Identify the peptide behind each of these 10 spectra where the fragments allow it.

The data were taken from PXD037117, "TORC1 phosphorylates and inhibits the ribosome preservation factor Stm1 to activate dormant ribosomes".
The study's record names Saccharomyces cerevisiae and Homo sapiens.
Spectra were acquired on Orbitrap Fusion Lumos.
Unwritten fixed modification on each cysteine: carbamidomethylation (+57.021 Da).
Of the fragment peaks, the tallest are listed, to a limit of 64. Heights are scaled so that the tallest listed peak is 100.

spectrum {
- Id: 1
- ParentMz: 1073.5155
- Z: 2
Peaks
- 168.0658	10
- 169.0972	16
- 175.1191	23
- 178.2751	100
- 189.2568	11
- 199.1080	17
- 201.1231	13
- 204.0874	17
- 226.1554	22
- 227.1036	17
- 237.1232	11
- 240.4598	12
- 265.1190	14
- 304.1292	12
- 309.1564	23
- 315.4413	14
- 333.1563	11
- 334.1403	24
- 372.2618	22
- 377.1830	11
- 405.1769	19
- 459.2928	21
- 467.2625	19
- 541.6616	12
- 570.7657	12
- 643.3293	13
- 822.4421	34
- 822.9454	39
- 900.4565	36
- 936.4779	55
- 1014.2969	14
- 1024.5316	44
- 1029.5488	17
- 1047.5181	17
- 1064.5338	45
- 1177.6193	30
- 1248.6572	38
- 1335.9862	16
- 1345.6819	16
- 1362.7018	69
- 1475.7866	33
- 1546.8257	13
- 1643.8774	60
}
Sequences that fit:
1. TYS[Phospho]APAINAIQGGSFESPKK (confidence 90%)
2. T[Phospho]YSAPAINAIQGGSFESPKK (confidence 5%)
These differ only in where the modification sits.
Calculated monoisotopic mass: 2145.0144 Da
Cleavages seen: 12 of 19
Precursor neutral mass: 2145.016 Da
What each peak is for the leading candidate: {"372.2618": "y3", "459.2928": "y4", "822.4421": "y7", "936.4779": "y9", "1064.5338": "y10", "1177.6193": "y11", "1248.6572": "y12", "1362.7018": "y13", "1475.7866": "y14", "1546.8257": "y15", "1643.8774": "y16", "265.1190": "b2", "1047.5181": "y10-17", "1345.6819": "y13-17", "334.1403": "b3-98", "405.1769": "b4-98", "237.1232": "a2", "1024.5316": "prec-98^2", "169.0972": "int AP", "226.1554": "int PK", "467.2625": "int PAINA"}

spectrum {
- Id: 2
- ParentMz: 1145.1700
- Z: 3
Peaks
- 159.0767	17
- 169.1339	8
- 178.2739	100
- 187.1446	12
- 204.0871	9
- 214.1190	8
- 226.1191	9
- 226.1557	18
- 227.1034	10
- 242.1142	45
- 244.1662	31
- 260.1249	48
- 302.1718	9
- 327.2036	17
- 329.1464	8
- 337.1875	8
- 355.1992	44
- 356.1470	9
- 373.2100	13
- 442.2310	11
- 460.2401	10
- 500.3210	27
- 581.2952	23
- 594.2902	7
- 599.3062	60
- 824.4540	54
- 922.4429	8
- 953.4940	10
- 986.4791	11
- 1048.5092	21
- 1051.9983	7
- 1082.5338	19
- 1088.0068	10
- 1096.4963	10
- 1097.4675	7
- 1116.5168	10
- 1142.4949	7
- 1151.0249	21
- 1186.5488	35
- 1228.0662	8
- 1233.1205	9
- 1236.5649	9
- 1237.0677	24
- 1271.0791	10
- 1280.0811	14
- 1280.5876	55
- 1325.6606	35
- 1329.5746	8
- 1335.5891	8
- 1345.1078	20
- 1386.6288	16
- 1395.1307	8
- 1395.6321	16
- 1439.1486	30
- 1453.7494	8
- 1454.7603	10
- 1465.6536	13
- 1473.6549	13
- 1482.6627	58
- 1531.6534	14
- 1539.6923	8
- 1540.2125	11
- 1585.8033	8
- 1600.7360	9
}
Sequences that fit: no peptide assigned
Precursor neutral mass: 3432.488 Da

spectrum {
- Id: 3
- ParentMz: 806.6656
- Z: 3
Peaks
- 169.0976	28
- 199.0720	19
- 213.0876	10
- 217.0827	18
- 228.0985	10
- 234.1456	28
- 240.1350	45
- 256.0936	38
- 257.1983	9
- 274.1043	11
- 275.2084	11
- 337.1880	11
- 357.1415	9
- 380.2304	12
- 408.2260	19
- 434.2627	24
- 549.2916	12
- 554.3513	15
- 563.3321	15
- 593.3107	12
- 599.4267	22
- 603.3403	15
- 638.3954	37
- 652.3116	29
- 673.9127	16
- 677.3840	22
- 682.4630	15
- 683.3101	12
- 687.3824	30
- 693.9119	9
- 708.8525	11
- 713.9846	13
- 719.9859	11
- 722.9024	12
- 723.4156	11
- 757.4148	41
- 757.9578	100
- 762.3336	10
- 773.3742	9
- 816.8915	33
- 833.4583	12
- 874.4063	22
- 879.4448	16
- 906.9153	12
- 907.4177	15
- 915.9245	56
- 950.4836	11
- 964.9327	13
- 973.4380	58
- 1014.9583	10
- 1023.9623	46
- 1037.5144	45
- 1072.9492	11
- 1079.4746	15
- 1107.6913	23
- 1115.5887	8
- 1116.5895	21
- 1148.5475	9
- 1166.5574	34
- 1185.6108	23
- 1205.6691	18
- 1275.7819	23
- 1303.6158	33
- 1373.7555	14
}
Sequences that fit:
1. GSETDT[Phospho]DSEIHESASDKDSLSK (confidence 95%)
Calculated monoisotopic mass: 2416.9755 Da
Cleavages seen: 14 of 21
Precursor neutral mass: 2416.975 Da
What each peak is: {"234.1456": "y2", "434.2627": "y4", "549.2916": "y5", "677.3840": "y6", "879.4448": "y8", "950.4836": "y9", "1037.5144": "y10", "1166.5574": "y11", "1303.6158": "y12", "652.3116": "y12^2", "708.8525": "y13^2", "773.3742": "y14^2", "816.8915": "y15^2", "874.4063": "y16^2", "1072.9492": "y19^2", "274.1043": "b3", "1148.5475": "y11-18", "915.9245": "y17-98^2", "973.4380": "y18-98^2", "1023.9623": "y19-98^2", "256.0936": "b3-18", "357.1415": "b4-18", "199.0720": "int SE-18", "217.0827": "int SE"}

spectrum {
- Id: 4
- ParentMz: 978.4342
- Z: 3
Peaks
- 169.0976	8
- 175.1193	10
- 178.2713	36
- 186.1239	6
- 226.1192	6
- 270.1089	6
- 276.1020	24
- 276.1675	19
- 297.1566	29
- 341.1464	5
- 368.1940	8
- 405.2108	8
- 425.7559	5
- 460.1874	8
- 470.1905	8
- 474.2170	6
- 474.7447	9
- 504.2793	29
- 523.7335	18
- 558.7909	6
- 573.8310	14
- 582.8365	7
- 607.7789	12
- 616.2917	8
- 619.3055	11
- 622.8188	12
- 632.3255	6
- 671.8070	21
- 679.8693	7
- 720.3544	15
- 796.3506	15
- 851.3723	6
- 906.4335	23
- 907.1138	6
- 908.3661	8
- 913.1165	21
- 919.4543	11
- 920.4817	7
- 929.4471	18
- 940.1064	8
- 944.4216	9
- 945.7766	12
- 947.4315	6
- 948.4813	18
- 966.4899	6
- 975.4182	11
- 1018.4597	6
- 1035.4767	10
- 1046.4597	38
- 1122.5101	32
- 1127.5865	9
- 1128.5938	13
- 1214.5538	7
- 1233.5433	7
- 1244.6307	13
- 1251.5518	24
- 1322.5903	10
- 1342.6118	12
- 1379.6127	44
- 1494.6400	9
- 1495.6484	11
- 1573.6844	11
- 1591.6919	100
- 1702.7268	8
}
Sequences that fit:
1. KRRS[Phospho]S[Phospho]TVAPAQPDGAESEWTDVETR (confidence 55%)
2. KRRSS[Phospho]T[Phospho]VAPAQPDGAESEWTDVETR (confidence 20%)
3. KRRS[Phospho]ST[Phospho]VAPAQPDGAESEWTDVETR (confidence 20%)
These differ only in where the modification sits.
Precursor neutral mass: 2932.281 Da
What each peak is for the leading candidate: {"175.1193": "y1", "276.1675": "y2", "405.2108": "y3", "504.2793": "y4", "619.3055": "y5", "720.3544": "y6", "906.4335": "y7", "1035.4767": "y8", "1122.5101": "y9", "1251.5518": "y10", "1322.5903": "y11", "1379.6127": "y12", "1494.6400": "y13", "1591.6919": "y14", "796.3506": "y14^2", "944.4216": "y17^2", "975.4182": "b7", "1046.4597": "b8", "523.7335": "b8^2", "1214.5538": "b10", "607.7789": "b10^2", "1342.6118": "b11", "671.8070": "b11^2", "1018.4597": "y8-17", "1233.5433": "y10-18", "1573.6844": "y14-18", "1702.7268": "y15-17", "851.3723": "y15-18^2", "948.4813": "b8-98", "474.7447": "b8-98^2", "558.7909": "b10-98^2", "1244.6307": "b11-98", "622.8188": "b11-98^2", "947.4315": "a7", "945.7766": "prec-98^3", "169.0976": "int AP", "226.1192": "int QP", "270.1089": "int PDG", "297.1566": "int PAQ", "341.1464": "int QPD", "368.1940": "int APAQ", "470.1905": "int PDGAE", "1495.6484": "y13+i"}

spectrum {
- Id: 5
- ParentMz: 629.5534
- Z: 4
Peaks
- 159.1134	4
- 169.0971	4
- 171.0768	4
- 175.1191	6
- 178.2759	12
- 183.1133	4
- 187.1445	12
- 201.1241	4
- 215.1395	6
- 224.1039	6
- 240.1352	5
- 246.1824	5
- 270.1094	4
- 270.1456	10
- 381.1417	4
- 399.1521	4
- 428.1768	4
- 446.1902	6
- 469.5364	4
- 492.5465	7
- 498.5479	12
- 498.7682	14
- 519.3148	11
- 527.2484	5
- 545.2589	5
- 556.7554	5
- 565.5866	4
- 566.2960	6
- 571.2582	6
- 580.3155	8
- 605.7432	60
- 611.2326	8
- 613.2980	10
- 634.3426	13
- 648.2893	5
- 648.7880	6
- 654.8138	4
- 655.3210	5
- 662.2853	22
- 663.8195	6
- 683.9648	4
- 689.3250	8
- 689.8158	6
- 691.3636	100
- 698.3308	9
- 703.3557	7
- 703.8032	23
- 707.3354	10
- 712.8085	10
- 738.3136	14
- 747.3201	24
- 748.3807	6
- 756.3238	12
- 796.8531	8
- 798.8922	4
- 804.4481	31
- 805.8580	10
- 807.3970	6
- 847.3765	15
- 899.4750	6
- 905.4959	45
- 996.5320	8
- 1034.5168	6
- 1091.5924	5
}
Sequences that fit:
1. KKSSSHDS[Phospho]GTDITSVTLGDTTAVK (confidence 25%)
2. KKSSS[Phospho]HDSGTDITSVTLGDTTAVK (confidence 20%)
3. KKSS[Phospho]SHDSGTDITSVTLGDTTAVK (confidence 20%)
4. KKS[Phospho]SSHDSGTDITSVTLGDTTAVK (confidence 15%)
These differ only in where the modification sits.
Precursor neutral mass: 2514.184 Da
What each peak is for the leading candidate: {"246.1824": "y2", "159.1134": "y3^2", "519.3148": "y5", "634.3426": "y6", "691.3636": "y7", "804.4481": "y8", "905.4959": "y9", "1091.5924": "y11", "605.7432": "b11^2", "662.2853": "b12^2", "712.8085": "b13^2", "756.3238": "b14^2", "805.8580": "b15^2", "571.2582": "b16^3", "201.1241": "y4-17^2", "556.7554": "b11-98^2", "613.2980": "b12-98^2", "663.8195": "b13-98^2", "703.8032": "b13-18^2", "707.3354": "b14-98^2", "747.3201": "b14-18^2", "796.8531": "b15-18^2", "807.3970": "b16-98^2", "847.3765": "b16-18^2", "187.1445": "int IT-28", "215.1395": "int IT"}

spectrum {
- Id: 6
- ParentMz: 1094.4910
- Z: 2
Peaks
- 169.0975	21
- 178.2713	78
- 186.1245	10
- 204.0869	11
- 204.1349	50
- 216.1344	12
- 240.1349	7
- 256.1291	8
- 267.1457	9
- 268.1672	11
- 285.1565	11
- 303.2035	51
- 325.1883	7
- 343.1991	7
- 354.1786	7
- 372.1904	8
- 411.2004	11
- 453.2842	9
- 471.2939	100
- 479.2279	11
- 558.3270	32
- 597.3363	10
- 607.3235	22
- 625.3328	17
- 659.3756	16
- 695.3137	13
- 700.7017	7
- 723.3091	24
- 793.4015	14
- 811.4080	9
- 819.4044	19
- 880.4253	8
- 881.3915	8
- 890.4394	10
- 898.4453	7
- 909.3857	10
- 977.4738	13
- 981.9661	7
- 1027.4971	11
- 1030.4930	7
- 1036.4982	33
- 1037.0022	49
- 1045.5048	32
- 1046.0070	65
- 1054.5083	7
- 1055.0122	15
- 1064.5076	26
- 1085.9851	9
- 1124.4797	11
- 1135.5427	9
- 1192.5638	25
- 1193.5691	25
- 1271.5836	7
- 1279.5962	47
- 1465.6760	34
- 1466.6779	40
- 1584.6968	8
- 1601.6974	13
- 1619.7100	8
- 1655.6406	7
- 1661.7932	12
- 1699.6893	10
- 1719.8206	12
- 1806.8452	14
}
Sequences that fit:
1. KSS[Phospho]SGPVWSGASSACTSPAVGK (confidence 50%)
2. KSSS[Phospho]GPVWSGASSACTSPAVGK (confidence 40%)
3. KS[Phospho]SSGPVWSGASSACTSPAVGK (confidence 10%)
These differ only in where the modification sits.
Precursor neutral mass: 2186.967 Da
What each peak is for the leading candidate: {"204.1349": "y2", "303.2035": "y3", "471.2939": "y5", "558.3270": "y6", "659.3756": "y7", "819.4044": "y8", "890.4394": "y9", "977.4738": "y10", "1064.5076": "y11", "1135.5427": "y12", "1192.5638": "y13", "1279.5962": "y14", "1465.6760": "y15", "1661.7932": "y17", "216.1344": "b2", "723.3091": "b7", "909.3857": "b8", "1124.4797": "b11", "186.1245": "y2-18", "285.1565": "b3-98", "372.1904": "b4-98", "625.3328": "b7-98", "811.4080": "b8-98", "898.4453": "b9-98", "1619.7100": "b17-98", "1699.6893": "b17-18", "695.3137": "a7", "881.3915": "a8", "1045.5048": "prec-98^2", "1085.9851": "prec-17^2", "169.0975": "int PA", "256.1291": "int SPA", "268.1672": "int PAV", "325.1883": "int PAVG", "1046.0070": "prec-98^2+i", "1193.5691": "y13+i", "1466.6779": "y15+i"}

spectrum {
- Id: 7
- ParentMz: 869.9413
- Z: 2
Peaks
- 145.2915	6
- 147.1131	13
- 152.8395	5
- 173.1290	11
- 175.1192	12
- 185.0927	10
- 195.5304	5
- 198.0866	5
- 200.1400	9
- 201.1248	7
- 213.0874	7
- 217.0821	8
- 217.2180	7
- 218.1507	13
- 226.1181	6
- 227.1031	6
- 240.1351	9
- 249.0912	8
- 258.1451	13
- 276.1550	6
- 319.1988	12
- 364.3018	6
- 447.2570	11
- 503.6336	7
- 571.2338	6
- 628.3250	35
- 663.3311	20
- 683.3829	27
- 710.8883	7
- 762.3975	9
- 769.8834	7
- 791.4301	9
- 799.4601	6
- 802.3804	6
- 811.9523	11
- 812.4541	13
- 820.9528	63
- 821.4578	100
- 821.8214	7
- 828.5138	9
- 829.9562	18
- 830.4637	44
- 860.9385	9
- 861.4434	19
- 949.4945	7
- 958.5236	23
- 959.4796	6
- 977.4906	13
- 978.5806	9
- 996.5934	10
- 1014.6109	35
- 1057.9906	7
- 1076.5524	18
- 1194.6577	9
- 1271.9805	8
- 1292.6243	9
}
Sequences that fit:
1. SLGLSRS[Phospho]PVVSEQTAK (confidence 90%)
2. SLGLS[Phospho]RSPVVSEQTAK (confidence 10%)
These differ only in where the modification sits.
Calculated monoisotopic mass: 1737.8662 Da
Cleavages seen: 9 of 15
Precursor neutral mass: 1737.868 Da
What each peak is for the leading candidate: {"147.1131": "y1", "218.1507": "y2", "319.1988": "y3", "447.2570": "y4", "663.3311": "y6", "762.3975": "y7", "958.5236": "y9", "769.8834": "y14^2", "201.1248": "b2", "258.1451": "b3", "977.4906": "b9", "1076.5524": "b10", "1292.6243": "b12", "200.1400": "y2-18", "240.1351": "b3-18", "683.3829": "b7-98", "959.4796": "b9-18", "978.5806": "b10-98", "1194.6577": "b12-98", "173.1290": "a2", "949.4945": "a9", "820.9528": "prec-98^2", "860.9385": "prec-18^2", "217.0821": "int SE", "821.4578": "prec-98^2+i"}

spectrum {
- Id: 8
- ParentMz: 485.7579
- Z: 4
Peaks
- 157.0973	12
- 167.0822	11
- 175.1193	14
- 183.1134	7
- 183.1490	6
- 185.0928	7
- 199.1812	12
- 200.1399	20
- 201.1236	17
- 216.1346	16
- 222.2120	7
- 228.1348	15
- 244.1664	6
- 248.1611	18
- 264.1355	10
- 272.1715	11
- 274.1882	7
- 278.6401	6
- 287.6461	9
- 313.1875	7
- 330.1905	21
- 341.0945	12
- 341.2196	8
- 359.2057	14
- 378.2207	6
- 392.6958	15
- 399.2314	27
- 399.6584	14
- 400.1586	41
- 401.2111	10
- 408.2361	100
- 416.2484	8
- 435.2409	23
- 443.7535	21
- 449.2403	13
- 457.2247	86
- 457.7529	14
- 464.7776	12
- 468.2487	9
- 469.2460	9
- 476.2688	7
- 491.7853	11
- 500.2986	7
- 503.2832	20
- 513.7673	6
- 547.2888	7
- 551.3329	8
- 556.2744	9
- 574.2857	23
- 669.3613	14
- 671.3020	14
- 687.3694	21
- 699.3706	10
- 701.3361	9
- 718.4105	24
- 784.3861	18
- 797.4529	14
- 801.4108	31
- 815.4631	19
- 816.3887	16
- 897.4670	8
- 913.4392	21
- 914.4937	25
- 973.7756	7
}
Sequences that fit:
1. SKKDDINLLPSKSS[Phospho]VTK (confidence 65%)
2. SKKDDINLLPSKS[Phospho]SVTK (confidence 25%)
These differ only in where the modification sits.
Precursor neutral mass: 1939.002 Da
What each peak is for the leading candidate: {"248.1611": "y2", "816.3887": "y7", "913.4392": "y8", "457.2247": "y8^2", "513.7673": "y9^2", "216.1346": "b2", "574.2857": "b5", "287.6461": "b5^2", "687.3694": "b6", "801.4108": "b7", "401.2111": "b7^2", "914.4937": "b8", "457.7529": "b8^2", "476.2688": "b13^3", "897.4670": "b16^2", "416.2484": "y4-98", "503.2832": "y5-98", "718.4105": "y7-98", "815.4631": "y8-98", "408.2361": "y8-98^2", "464.7776": "y9-98^2", "556.2744": "b5-18", "278.6401": "b5-18^2", "669.3613": "b6-18", "784.3861": "b7-17", "392.6958": "b7-17^2", "449.2403": "b8-17^2", "157.0973": "int PS-28", "167.0822": "int PS-18", "183.1134": "int VT-18", "185.0928": "int PS", "200.1399": "int IN-28", "201.1236": "int VT", "228.1348": "int IN", "313.1875": "int PSK", "341.2196": "int INL"}

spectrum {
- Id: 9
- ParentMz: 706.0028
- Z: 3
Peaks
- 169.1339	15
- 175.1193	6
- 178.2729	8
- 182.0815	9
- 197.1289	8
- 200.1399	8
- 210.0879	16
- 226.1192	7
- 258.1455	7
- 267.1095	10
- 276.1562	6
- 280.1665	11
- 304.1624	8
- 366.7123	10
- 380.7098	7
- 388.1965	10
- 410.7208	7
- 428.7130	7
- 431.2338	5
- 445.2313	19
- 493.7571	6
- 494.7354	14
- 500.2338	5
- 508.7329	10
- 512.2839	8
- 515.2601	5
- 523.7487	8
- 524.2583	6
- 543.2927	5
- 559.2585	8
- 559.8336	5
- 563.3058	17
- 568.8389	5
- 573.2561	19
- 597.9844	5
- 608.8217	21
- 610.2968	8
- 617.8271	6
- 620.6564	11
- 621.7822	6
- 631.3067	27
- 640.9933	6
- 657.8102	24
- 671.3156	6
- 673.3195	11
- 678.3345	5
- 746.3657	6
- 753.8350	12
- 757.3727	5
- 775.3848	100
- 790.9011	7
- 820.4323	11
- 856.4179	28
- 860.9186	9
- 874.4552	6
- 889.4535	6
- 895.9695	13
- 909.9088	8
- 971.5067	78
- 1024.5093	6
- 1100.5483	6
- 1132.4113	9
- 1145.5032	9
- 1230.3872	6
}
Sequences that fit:
1. ASS[Phospho]PIKQSHEPVPDTSVEK (confidence 75%)
2. AS[Phospho]SPIKQSHEPVPDTSVEK (confidence 25%)
These differ only in where the modification sits.
Precursor neutral mass: 2114.987 Da
What each peak is for the leading candidate: {"276.1562": "y2", "563.3058": "y5", "678.3345": "y6", "775.3848": "y7", "388.1965": "y7^2", "874.4552": "y8", "971.5067": "y9", "1100.5483": "y10", "790.9011": "y14^2", "895.9695": "y16^2", "508.7329": "b9^2", "1145.5032": "b10", "573.2561": "b10^2", "621.7822": "b11^2", "671.3156": "b12^2", "258.1455": "y2-18", "445.2313": "y4-17", "757.3727": "y7-18", "610.2968": "y11-18^2", "169.1339": "int PV-28", "197.1289": "int PV", "267.1095": "int HE", "500.2338": "int PDTSV"}

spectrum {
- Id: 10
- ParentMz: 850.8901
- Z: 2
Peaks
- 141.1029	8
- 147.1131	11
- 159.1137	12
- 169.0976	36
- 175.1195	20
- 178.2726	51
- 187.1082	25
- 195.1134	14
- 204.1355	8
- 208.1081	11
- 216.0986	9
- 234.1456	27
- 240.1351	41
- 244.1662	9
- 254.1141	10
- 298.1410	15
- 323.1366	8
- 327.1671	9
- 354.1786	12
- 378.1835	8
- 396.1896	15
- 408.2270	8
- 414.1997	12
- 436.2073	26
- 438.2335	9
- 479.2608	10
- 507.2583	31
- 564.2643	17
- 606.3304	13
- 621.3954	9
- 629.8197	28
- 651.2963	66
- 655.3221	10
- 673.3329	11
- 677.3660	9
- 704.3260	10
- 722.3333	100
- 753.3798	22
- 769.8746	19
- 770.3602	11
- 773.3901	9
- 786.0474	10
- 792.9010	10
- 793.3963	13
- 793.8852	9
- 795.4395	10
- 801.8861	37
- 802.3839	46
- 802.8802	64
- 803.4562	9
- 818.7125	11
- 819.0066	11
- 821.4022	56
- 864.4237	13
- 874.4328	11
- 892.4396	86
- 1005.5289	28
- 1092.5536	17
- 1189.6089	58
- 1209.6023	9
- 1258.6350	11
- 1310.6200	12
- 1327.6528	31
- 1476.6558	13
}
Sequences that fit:
1. VSASS[Phospho]PSLAVASQSDSK (confidence 98%)
Calculated monoisotopic mass: 1699.7666 Da
Cleavages seen: 12 of 16
Precursor neutral mass: 1699.766 Da
What each peak is: {"147.1131": "y1", "234.1456": "y2", "436.2073": "y4", "564.2643": "y5", "651.2963": "y6", "722.3333": "y7", "821.4022": "y8", "892.4396": "y9", "1005.5289": "y10", "1092.5536": "y11", "1189.6089": "y12", "187.1082": "b2", "704.3260": "y7-18", "874.4328": "y9-18", "1258.6350": "y13-98", "629.8197": "y13-98^2", "673.3329": "y14-98^2", "169.0976": "b2-18", "240.1351": "b3-18", "327.1671": "b4-18", "414.1997": "b5-98", "159.1137": "a2", "216.0986": "int SQ"}